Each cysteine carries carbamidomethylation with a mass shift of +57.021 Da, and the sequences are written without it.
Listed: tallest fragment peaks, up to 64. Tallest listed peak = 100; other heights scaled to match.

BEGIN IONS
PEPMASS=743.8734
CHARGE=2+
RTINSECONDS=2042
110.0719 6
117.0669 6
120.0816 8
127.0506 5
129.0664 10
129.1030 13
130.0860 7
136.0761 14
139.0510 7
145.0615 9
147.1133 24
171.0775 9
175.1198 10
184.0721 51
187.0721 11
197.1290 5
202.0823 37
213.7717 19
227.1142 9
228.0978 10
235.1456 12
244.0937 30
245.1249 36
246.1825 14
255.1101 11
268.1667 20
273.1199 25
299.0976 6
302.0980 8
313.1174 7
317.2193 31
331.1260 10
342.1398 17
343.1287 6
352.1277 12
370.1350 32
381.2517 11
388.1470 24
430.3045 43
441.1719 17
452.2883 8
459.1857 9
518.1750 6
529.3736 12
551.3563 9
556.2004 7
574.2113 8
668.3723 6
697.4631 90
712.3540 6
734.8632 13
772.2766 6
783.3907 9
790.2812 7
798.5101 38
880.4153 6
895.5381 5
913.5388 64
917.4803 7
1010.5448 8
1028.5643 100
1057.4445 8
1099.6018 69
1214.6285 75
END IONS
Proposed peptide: GSGADADDTPAVLAVK (high, 99%)
PTMs: none; Monoisotopic mass: 1485.7311 Da; Share of listed intensity explained: 83%; Measured neutral mass: 1485.732 Da
What each peak is:
ion	m/z
a2	117.0669
b2-H2O	127.0506
internal GA	129.0664
y1-H2O	129.1030
y1-NH3	130.0860
b2	145.0615
y1	147.1133
b3-H2O	184.0721
internal AD	187.0721
b3	202.0823
internal GAD	244.0937
a4	245.1249
y2	246.1825
b4-H2O	255.1101
internal PAV	268.1667
b4	273.1199
internal DAD	302.0980
y3	317.2193
internal SGAD	331.1260
b5-H2O	370.1350
internal PAVL	381.2517
b5	388.1470
y4	430.3045
b6-H2O	441.1719
internal PAVLA	452.2883
b6	459.1857
y5	529.3736
internal PAVLAV	551.3563
b7-H2O	556.2004
b7	574.2113
y7	697.4631
prec-H2O++	734.8632
b9-H2O	772.2766
b9	790.2812
y8	798.5101
y9	913.5388
y10-H2O	1010.5448
y10	1028.5643
b12	1057.4445
y11	1099.6018
y12	1214.6285

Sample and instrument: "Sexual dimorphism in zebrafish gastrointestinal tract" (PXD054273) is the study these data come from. Origin (species): Danio rerio. Recorded for this sample: material: gastrointestinal tract. The protease used was trypsin. The mass spectrometer used was Q Exactive HF, with HCD as the fragmentation method.